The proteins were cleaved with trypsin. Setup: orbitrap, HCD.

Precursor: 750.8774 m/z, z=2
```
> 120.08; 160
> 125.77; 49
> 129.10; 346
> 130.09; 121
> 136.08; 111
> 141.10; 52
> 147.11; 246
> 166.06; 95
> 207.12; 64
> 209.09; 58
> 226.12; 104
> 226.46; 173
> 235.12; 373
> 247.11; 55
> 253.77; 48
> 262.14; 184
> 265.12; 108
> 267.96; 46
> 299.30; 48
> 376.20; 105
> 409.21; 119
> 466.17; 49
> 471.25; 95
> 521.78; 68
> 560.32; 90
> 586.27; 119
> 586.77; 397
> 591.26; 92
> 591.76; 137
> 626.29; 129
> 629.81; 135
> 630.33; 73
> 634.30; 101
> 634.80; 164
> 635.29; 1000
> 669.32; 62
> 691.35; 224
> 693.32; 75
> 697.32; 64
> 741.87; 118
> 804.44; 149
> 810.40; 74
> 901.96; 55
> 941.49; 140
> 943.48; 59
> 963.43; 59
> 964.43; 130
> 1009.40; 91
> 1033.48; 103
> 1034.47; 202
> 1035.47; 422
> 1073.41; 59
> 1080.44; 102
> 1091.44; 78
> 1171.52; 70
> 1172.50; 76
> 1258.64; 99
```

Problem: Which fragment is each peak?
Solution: 376.20 y4; 560.32 y6 +AI; 691.35 y7 +M; 804.44 y8 +L; 941.49 y9 +H; 471.25 y9++; 521.78 y10++ +T; 1258.64 y12 +TD; 629.81 y12++; 697.32 b6; 810.40 b7 +L; 669.32 a6; 741.87 precursor-H2O++

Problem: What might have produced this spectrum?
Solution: LETDTHLMAIGSGR
Confidence: secure

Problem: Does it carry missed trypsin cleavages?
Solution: Zero missed sites.

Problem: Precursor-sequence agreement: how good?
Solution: 0.0 ppm, based on a calculated m/z of 750.8774.